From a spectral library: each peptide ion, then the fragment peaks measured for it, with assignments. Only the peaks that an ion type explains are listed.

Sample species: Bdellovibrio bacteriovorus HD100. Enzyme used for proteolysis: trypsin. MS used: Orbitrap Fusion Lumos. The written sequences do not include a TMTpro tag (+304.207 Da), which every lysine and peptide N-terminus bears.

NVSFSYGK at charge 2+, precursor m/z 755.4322
305.214 : 36 = intact tag, 391.262 : 9 = a1, 419.257 : 100 = b1, 451.320 : 41 = y1
490.331 : 29 = a2, 508.341 : 81 = y2, 518.326 : 64 = b2, 605.357 : 71 = b3
671.404 : 50 = y3, 724.431 : 19 = a4, 734.413 : 12 = b4-H2O, 746.421 : 15 = parent-H2O++
746.917 : 20 = parent-NH3++, 752.425 : 47 = b4, 758.437 : 68 = y4, 821.443 : 14 = b5-H2O
839.457 : 55 = b5, 905.506 : 31 = y5, 974.526 : 13 = y6-H2O, 984.508 : 24 = b6-H2O
992.537 : 72 = y6, 1002.524 : 28 = b6, 1059.542 : 19 = b7, 1091.604 : 27 = y7
Reliability: 0.99